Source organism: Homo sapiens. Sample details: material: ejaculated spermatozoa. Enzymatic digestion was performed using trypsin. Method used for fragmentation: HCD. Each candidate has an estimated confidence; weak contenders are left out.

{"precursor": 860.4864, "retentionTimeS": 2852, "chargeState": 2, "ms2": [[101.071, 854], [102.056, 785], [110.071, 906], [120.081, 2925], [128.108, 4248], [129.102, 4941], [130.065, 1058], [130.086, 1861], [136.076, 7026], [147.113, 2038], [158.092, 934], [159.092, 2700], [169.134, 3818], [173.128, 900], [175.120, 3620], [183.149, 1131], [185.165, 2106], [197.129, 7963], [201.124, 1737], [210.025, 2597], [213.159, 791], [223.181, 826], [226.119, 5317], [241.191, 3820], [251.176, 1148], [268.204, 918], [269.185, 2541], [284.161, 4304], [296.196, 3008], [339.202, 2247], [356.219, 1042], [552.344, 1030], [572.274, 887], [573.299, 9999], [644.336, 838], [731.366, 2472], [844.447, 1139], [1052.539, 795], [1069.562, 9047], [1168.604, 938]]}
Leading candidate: (ac)-LLSPVVPQISAPQSNK, 0.99
Error: +0.9 ppm
Intensity explained: 53%
Cleavages seen: 9 of 15
Taxon: Homo sapiens
Measured neutral mass: 1718.958 Da
Order taken from the database: L1-L2, P4-V5, P7-Q8, P12-N15
Fragment matches: 101.071 = immonium Q, 128.108 = a1, 129.102 = y1-18, 130.086 = y1-17, 147.113 = y1, 241.191 = a2, 251.176 = b2-18, 269.185 = b2, 284.161 = int(SPV), 296.196 = int(PVV), 339.202 = int(PQI), 356.219 = b3, 552.344 = b5, 573.299 = y5, 644.336 = y6, 731.366 = y7, 844.447 = y8, 1052.539 = y10-17, 1069.562 = y10